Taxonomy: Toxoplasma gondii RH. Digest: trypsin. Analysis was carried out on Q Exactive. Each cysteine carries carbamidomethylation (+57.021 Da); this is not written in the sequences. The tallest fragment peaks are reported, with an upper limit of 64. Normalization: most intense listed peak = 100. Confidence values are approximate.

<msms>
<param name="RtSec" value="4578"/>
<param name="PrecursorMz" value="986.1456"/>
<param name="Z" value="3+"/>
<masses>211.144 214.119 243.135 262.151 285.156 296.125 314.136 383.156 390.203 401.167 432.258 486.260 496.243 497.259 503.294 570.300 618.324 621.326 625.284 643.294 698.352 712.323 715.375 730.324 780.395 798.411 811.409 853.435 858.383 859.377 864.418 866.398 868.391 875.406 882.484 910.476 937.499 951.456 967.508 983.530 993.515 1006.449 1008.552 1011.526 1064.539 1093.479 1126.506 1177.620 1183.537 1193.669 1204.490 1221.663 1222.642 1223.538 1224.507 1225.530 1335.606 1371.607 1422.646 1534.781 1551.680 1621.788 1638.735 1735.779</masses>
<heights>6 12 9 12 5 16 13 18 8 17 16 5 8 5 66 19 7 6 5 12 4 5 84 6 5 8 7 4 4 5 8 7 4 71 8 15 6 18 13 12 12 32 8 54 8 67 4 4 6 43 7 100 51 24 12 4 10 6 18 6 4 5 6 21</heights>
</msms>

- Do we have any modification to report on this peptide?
  None.

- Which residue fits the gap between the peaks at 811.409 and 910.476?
  The difference is 99.067, which corresponds to valine (V), residue mass 99.068.

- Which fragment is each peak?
  262.151 → y2
432.258 → y4
503.294 → y5
618.324 → y6
715.375 → y7
875.406 → y8
1006.449 → y9
1093.479 → y10
1335.606 → y12
1422.646 → y13
1551.680 → y14
1735.779 → y16
868.391 → y16++
214.119 → b2
285.156 → b3
570.300 → b5
811.409 → b8
910.476 → b9
1011.526 → b10
1221.663 → b12
1534.781 → b15
698.352 → y7-NH3
858.383 → y8-NH3
859.377 → y16-H2O++
993.515 → b10-H2O
497.259 → b10-H2O++
882.484 → a9
983.530 → a10
1193.669 → a12
211.144 → internal-PL
243.135 → internal-LE
296.125 → internal-PSE-H2O
314.136 → internal-PSE
401.167 → internal-PSES
643.294 → internal-PSESLE

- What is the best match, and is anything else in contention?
  1. NVAERPGSVTPLPSESLESMCPDAGLSR (99%)